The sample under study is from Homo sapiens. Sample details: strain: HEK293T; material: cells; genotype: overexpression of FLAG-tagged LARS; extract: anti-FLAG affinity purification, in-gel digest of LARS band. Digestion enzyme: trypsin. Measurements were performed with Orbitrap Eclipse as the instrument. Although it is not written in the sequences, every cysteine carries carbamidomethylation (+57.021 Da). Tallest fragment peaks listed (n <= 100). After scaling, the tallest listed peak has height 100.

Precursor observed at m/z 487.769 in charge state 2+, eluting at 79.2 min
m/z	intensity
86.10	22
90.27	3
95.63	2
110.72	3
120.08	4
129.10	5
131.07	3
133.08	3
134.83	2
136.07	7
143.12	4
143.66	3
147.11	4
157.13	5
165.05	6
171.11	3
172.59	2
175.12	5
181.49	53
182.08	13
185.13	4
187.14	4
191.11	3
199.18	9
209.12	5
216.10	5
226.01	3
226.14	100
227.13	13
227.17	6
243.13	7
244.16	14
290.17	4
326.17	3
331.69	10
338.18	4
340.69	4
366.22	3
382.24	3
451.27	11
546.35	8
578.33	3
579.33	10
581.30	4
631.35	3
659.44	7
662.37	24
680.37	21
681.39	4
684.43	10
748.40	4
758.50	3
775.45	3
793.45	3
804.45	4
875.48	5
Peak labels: 182.08 [y1 +Y] | 338.18 [b3 +HSL] | 451.27 [b4 +L] | 579.33 [b5 +Q] | 290.17 [b5++] | 680.37 [b6 +T] | 340.69 [b6++] | 793.45 [b7 +L] | 662.37 [b6-H2O] | 331.69 [b6-H2O++] | 775.45 [b7-H2O] | 86.10 [Imm-L/I] | 136.07 [Imm-Y]
Hits:
#1 HSLLQTLY [good]
Theoretical neutral mass: 973.5233 Da
Share of listed intensity explained: 28%
Bond coverage: 5 of 7
Source protein: Ran GTPase-activating protein 1 (RANGAP1, P46060)
Position in protein: 578-585
Taxon: Homo sapiens
Precursor neutral mass: 973.523 Da